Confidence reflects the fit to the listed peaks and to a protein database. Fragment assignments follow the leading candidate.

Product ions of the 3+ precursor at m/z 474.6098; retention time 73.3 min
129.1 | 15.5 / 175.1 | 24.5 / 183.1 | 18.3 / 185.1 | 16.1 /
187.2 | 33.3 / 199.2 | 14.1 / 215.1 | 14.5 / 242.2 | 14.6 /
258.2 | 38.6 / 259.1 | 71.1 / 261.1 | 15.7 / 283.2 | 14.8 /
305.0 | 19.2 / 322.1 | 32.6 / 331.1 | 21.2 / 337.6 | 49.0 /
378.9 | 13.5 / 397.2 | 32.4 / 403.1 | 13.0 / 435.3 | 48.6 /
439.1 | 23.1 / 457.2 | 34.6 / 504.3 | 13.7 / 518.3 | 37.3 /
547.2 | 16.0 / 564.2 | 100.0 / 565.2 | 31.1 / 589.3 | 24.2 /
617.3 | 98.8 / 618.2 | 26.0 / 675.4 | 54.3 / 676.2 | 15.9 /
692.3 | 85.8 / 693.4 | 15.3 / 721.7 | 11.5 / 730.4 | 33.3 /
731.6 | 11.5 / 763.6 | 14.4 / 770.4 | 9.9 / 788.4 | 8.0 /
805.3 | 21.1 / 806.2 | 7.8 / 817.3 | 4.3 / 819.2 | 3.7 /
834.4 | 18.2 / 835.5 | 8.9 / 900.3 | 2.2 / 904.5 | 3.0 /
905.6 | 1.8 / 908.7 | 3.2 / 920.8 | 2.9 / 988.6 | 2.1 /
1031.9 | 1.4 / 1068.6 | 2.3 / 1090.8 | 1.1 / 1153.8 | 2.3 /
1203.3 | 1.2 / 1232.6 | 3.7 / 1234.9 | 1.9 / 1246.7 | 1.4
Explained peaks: 175.1 = y1, 258.2 = b2, 322.1 = y2, 403.1 = y6²⁺, 435.3 = y3, 518.3 = b4, 547.2 = y4-NH3, 564.2 = y4, 565.2 = y4 13C, 617.3 = b5, 618.2 = b5 13C, 692.3 = y5, 693.4 = y5 13C, 730.4 = b6, 731.6 = b6 13C, 788.4 = y6-NH3, 805.3 = y6, 806.2 = y6 13C, 904.5 = y7, 905.6 = y7 13C
Candidates, best first:
1. KEFLVLQEIFR (0.99)
Molecular formula: C68H108N16O17 | Monoisotopic mass: 1420.8078 Da | Bond coverage: 8 of 10 | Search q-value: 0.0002 | From protein: Calcium uptake protein 3, mitochondrial (Micu3, Q9CTY5) | Protein positions: 248-258 | Organism: Mus musculus

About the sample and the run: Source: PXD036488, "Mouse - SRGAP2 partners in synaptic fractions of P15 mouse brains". Sample origin: Mus musculus. The protease used was trypsin. Mass spectrometer Orbitrap Fusion, fragmentation HCD. Low-resolution MS/MS; allow 0.5 m/z on fragment masses.